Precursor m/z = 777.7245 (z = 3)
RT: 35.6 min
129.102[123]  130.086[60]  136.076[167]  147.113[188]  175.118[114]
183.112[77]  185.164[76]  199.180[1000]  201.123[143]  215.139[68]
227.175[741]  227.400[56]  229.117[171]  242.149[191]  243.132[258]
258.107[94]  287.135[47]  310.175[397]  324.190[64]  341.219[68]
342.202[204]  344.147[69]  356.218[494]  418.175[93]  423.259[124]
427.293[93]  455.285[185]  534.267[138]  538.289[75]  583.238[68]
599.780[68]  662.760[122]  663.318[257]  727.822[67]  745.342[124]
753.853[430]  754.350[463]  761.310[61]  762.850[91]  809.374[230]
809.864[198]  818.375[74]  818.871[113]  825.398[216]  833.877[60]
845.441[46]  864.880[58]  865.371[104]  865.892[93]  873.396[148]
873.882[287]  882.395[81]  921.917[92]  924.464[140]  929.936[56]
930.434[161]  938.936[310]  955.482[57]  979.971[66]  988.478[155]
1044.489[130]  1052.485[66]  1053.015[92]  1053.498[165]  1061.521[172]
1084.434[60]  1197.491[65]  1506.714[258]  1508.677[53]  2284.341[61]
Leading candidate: ILEVLQEPD(-h2o)NHHVSAEDLYK (prob. 0.85)
Formula: C104H159N27O34; Precursor mass error: -1.1 ppm; Matched intensity: 78%; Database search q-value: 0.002; Protein: Ferric uptake regulation protein (fur, P0A9B1); Protein positions: 22-41; Precursor neutral mass: 2330.152 Da; Stretches of unproven order: P8-H11, S14-E16
Fragment assignments: 129.102 is y1-H2O, 130.086 is y1-NH3, 136.076 is immonium Y, 147.113 is y1, 199.180 is a2, 201.123 is internal-EV-CO, 215.139 is internal-LE-CO, 227.175 is b2, 229.117 is internal-EV, 242.149 is internal-LQ, 243.132 is internal-LE, 258.107 is internal-QE, 310.175 is y2, 324.190 is internal-LEV-H2O, 341.219 is internal-VLQ, 342.202 is internal-LEV, 356.218 is b3, 423.259 is y3, 427.293 is a4, 455.285 is b4, 538.289 is y4, 583.238 is internal-PD(-h2o)NHH, 745.342 is y13-NH3(2+), 753.853 is y13(2+), 754.350 is y13(2+) isotope, 809.374 is y14-H2O(2+), 809.864 is y14-NH3(2+), 818.375 is y14(2+), 818.871 is y14(2+) isotope, 825.398 is y7, 873.396 is y15-H2O(2+), 873.882 is y15-NH3(2+), 882.395 is y15(2+), 924.464 is y8, 929.936 is y16-H2O(2+), 930.434 is y16-NH3(2+), 938.936 is y16(2+), 979.971 is y17-NH3(2+), 988.478 is y17(2+), 1044.489 is y9-NH3, 1061.521 is y9, 1506.714 is y13

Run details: The study's record names Escherichia coli and Saccharomyces cerevisiae. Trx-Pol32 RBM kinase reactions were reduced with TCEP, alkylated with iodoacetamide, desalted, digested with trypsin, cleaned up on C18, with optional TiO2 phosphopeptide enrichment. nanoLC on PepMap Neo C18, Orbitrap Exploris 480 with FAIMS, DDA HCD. Conditions of this sample: material: recombinant Trx-Pol32 RBM (aa 248-264) fusion protein expressed in E. coli; treatment: in vitro kinase reaction with TAP-tagged Cdc7. Digestion was done with trypsin. Spectra were acquired by HCD fragmentation; the instrument was Orbitrap Exploris 480.